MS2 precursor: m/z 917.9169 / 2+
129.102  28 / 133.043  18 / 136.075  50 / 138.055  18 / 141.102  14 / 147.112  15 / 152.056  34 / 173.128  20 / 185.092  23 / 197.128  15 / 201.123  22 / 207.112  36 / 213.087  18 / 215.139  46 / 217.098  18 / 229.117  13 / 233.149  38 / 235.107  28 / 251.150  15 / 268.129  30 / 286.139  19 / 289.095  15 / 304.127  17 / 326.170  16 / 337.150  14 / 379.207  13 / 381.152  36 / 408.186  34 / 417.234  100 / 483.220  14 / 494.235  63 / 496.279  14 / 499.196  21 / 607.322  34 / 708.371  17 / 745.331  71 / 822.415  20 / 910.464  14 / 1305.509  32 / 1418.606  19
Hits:
1) FSSDC[Carbamidomethyl]NTIDQHIPSTL (high)
Elemental formula: C77H119N21O29S
Calculated monoisotopic mass: 1833.8203 Da
Precursor mass error: -0.6 ppm
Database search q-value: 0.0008
Termini: one end was not made by the enzyme
Order not fixed by the main ion series: F1-S2, S3-I8, D9-H11, P13-S14, T15-L16
Peak annotations: 233.149: y2, 417.234: y4, 910.464: y8, 235.107: b2, 1305.509: b11, 1418.606: b12, 215.139: y2-H2O, 217.098: b2-H2O, 304.127: b3-H2O, 207.112: a2, 268.129: int PST-H2O, 286.139: int PST, 379.207: int QHI, 381.152: int DQH, 494.235: int IDQH, 133.043: C(cam) immonium

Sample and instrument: The analysed material came from Mus musculus. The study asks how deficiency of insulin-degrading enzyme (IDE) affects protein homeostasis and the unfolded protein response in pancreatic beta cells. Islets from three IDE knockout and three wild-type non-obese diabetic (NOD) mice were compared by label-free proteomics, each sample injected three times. Sample conditions: strain: NOD; material: pancreatic islets. Proteins were cut into peptides with trypsin. These spectra were measured on timsTOF. Fragment m/z values are singly charged equivalents where a charge could be assigned, and as recorded otherwise.